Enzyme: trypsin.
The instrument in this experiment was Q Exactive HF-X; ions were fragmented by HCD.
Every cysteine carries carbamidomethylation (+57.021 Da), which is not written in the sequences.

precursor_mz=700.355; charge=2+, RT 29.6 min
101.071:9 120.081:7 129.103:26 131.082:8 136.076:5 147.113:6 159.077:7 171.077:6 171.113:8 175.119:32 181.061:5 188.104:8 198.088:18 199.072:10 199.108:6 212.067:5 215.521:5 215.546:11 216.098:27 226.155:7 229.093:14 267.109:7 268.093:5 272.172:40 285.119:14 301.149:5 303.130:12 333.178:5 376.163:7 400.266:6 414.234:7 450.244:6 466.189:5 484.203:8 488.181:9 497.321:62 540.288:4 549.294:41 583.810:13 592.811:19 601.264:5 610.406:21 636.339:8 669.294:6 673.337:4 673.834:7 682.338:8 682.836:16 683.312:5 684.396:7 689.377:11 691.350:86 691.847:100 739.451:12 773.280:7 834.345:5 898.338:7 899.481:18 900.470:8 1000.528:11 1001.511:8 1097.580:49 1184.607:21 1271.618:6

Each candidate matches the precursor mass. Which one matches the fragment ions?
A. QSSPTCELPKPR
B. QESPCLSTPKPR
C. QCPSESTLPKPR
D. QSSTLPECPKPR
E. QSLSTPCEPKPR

The peptide is QSSPTCELPKPR (A). Tally of matched b and y ions: 15 for A, 5 for B, 6 for C, 11 for D and 8 for E.

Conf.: confident, 99%
Assignments: precursor-NH3(2+) at 691.847, precursor-H2O(2+) at 691.350, y4 at 497.321, y9 at 1097.580, y9(2+) at 549.294, y2 at 272.172, y1 at 175.119, b2 at 216.098, y10 at 1184.607, y5 at 610.406, y10(2+) at 592.811, y7 at 899.481, b2-H2O at 198.088, b3-H2O at 285.119, y10-H2O(2+) at 583.810, y6 at 739.451, b3 at 303.130, y8 at 1000.528, b2-NH3 at 199.072, int(PTCE) at 488.181, a1 at 101.071, int(PT-CO) at 171.113, b5-NH3 at 484.203, a2 at 188.104, b7-NH3 at 773.280, int(PK) at 226.155, y3 at 400.266, y7(2+) at 450.244, int(PT) at 199.108, int(PTCEL) at 601.264, y9-H2O(2+) at 540.288